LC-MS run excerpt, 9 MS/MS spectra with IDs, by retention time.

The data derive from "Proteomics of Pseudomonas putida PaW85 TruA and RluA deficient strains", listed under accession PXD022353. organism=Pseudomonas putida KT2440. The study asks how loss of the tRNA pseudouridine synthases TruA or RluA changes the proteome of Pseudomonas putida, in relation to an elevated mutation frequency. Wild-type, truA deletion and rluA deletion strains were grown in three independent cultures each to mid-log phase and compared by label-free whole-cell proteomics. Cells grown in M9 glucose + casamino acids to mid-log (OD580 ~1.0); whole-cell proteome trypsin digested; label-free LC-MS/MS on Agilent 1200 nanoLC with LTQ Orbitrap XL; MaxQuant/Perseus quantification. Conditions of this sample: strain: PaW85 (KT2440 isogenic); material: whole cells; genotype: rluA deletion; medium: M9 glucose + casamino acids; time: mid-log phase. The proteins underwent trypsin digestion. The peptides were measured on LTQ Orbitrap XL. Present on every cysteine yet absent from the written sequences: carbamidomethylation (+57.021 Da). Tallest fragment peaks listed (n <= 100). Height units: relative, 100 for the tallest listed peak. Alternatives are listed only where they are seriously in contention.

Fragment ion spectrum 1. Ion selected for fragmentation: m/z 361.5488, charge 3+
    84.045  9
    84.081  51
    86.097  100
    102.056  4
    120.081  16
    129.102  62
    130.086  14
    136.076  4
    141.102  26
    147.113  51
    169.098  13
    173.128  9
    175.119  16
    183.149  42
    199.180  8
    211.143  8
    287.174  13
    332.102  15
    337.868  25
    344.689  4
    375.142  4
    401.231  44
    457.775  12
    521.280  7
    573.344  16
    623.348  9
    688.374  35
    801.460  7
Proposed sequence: APILDGNVKR - 99%
Calculated mass: 1081.6244 Da
Matched intensity: 66%
Backbone bonds with an ion: 6 of 9
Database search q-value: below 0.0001
Labelled peaks:
84.081: Imm-K-NH3
86.097: Imm-L/I
141.102: a2
169.098: b2
175.119: y1
183.149: internal PI-CO
211.143: internal PI
287.174: y5++
337.868: y9+++
344.689: y6++
401.231: y7++
457.775: y8++
573.344: y5
688.374: y6
801.460: y7

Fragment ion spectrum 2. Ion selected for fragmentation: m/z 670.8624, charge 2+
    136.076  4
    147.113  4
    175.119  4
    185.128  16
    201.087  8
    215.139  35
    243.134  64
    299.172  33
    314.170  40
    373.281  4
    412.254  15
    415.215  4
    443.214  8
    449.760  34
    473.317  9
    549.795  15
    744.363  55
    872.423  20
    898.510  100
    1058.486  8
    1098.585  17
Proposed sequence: LEAEPVNDGLRK - 90%
Calculated mass: 1339.7096 Da
Matched intensity: 67%
Backbone bonds with an ion: 5 of 11
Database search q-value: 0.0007
Labelled peaks:
147.113: y1
201.087: internal EA
215.139: a2
243.134: b2
314.170: b3
443.214: b4
449.760: y8++
473.317: y4
549.795: y10++
898.510: y8
1098.585: y10

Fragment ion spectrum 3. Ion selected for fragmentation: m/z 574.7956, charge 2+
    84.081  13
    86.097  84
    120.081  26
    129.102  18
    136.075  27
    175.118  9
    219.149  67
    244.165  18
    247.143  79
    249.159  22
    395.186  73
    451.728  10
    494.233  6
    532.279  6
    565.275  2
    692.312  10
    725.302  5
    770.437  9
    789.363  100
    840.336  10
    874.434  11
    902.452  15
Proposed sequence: FVLPCANATR - 99%
Calculated mass: 1147.5808 Da
Matched intensity: 77%
Backbone bonds with an ion: 5 of 9
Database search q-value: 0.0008
Labelled peaks:
86.097: Imm-L/I
120.081: Imm-F
175.118: y1
219.149: a2
247.143: b2
395.186: y7++
451.728: y8++
532.279: y5
692.312: y6
789.363: y7
902.452: y8

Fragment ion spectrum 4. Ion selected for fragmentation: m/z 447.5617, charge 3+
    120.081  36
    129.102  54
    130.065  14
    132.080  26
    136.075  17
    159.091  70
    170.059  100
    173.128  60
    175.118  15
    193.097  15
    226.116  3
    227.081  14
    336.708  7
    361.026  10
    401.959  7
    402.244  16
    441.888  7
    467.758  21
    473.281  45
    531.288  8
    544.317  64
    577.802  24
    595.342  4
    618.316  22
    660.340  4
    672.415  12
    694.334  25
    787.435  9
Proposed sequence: WGYFDKAGQLR - 99%
Calculated mass: 1339.6673 Da
Matched intensity: 46%
Backbone bonds with an ion: 7 of 10
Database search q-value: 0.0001
Labelled peaks:
120.081: Imm-F
136.075: Imm-Y
159.091: Imm-W
175.118: y1
336.708: y6++
441.888: precursor-NH3+++
467.758: y8++
473.281: y4
544.317: y5
577.802: y10++
672.415: y6
787.435: y7

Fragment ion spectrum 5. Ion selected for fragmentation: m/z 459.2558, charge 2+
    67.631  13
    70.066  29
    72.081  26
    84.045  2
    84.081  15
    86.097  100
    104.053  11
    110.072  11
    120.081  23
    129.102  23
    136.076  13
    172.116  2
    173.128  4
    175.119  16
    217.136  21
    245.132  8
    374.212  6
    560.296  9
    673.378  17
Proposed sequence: MLLWQAR - 98%
Calculated mass: 916.4953 Da
Matched intensity: 54%
Backbone bonds with an ion: 4 of 6
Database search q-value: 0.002
Labelled peaks:
84.045: Imm-Q-NH3
86.097: Imm-L/I
104.053: Imm-M
175.119: y1
217.136: a2
245.132: b2
374.212: y3
560.296: y4
673.378: y5

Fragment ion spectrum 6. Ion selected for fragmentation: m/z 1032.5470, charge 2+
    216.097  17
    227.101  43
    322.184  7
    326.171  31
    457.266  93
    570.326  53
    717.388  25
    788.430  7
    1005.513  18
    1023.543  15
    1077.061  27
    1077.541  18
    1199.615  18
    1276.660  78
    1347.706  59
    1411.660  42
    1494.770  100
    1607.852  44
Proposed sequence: GVGDKLFAGTINQAGALEFR - 90%
Calculated mass: 2063.0800 Da
Matched intensity: 58%
Backbone bonds with an ion: 6 of 19
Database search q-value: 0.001
Labelled peaks:
322.184: y2
570.326: b6
717.388: b7
788.430: b8
1005.513: y9
1023.543: precursor-H2O++
1276.660: y12
1347.706: y13
1494.770: y14
1607.852: y15

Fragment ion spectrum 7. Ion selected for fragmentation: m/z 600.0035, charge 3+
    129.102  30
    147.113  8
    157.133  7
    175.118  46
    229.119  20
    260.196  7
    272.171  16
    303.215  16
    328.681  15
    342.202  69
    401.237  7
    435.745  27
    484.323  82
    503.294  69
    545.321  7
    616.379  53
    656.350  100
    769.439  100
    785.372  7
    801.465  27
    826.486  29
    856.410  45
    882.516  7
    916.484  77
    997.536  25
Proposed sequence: (-17.03)-QRLFQLLDGQLAEKR - 99%
Calculated mass: 1796.9897 Da
Matched intensity: 71%
Backbone bonds with an ion: 8 of 14
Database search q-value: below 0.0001
Labelled peaks:
175.118: y1
229.119: internal LD
303.215: y2
328.681: b5++
342.202: internal LLD
401.237: y7++
503.294: y4
545.321: internal RLFQ
616.379: y5
656.350: b5
769.439: b6
801.465: y7
882.516: b7
916.484: y8
997.536: b8

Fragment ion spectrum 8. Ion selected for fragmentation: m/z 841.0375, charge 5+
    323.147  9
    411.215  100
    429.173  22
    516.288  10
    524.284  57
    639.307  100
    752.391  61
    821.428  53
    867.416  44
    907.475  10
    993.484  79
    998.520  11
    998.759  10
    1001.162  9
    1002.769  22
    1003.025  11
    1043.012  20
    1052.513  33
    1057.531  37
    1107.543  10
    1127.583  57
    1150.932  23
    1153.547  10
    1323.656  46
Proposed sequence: GHQAAKLDPLGLWQRPAPVDLSINHYGLTNADLDTTFR - 90%
Calculated mass: 4200.1505 Da
Matched intensity: 73%
Backbone bonds with an ion: 10 of 37
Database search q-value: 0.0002
Labelled peaks:
323.147: b3
411.215: b8++
516.288: b10++
524.284: y4
639.307: y5
752.391: y6
821.428: b8
867.416: y7
1052.513: y9
1057.531: y28+++
1127.583: y30+++
1153.547: y10
1323.656: y12

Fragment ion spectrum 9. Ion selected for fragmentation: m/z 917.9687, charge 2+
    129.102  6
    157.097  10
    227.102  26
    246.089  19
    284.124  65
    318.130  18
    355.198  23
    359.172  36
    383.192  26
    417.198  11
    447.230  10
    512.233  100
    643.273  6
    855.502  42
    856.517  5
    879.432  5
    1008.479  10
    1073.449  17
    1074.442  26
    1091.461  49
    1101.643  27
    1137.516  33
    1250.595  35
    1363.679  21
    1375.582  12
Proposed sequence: MNLLLLEEADFVSANR - 99%
Calculated mass: 1833.9295 Da
Matched intensity: 27%
Backbone bonds with an ion: 8 of 15
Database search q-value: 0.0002
Labelled peaks:
246.089: b2
359.172: b3
447.230: y4
879.432: y8
1008.479: y9
1137.516: y10
1250.595: y11
1363.679: y12